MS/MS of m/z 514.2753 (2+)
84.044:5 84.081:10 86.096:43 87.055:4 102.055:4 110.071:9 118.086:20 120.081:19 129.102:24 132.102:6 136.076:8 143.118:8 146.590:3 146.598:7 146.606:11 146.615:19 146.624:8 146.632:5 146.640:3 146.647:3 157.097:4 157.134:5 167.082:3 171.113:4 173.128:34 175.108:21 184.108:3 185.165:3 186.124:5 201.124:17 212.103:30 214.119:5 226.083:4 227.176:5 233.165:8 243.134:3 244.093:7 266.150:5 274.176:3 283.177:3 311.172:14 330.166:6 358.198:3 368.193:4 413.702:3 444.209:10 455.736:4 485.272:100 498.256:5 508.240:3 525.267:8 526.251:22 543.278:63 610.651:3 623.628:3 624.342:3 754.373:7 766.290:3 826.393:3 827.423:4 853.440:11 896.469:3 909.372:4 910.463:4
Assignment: SLENVPNVGV
Assignment confidence: confident
Modified residues: none
Elemental formula: C44H74N12O16
Calculated monoisotopic mass: 1026.5346 Da
Backbone bonds with an ion: 7 of 9
Stretches of unproven order: S1-L2, P6-N7
Matched peaks: 84.044 [imm(E-H2O)] | 86.096 [imm(L/I)] | 87.055 [imm(N)] | 102.055 [imm(E)] | 118.086 [y1] | 157.097 [y2-H2O] | 173.128 [a2] | 175.108 [y2] | 184.108 [PN-CO internal] | 186.124 [NV-CO internal] | 201.124 [b2] | 212.103 [PN internal] | 214.119 [NV internal] | 226.083 [EN-H2O internal] | 243.134 [LE internal] | 244.093 [EN internal] | 274.176 [y3] | 311.172 [NVP internal] | 330.166 [b3] | 368.193 [PNVG internal] | 444.209 [b4] | 485.272 [y5] | 525.267 [b5-H2O] | 526.251 [b5-NH3] | 543.278 [b5] | 754.373 [b7] | 827.423 [y8] | 853.440 [b8] | 910.463 [b9]

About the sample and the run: The material is from Homo sapiens. Experimental condition: run type: fraction series; strain: SK-N-MC expressing HLA-A*02:01; material: cells; health: Ewing sarcoma; treatment: interferon gamma; dose: 100 IU/mL; time: 24 h; extract: HLA class I peptides (bb7.2 immunoprecipitation); fraction: 7. Proteolytic digestion was not part of the sample preparation. The measurements used Orbitrap Fusion as the mass spectrometer and HCD for fragmentation.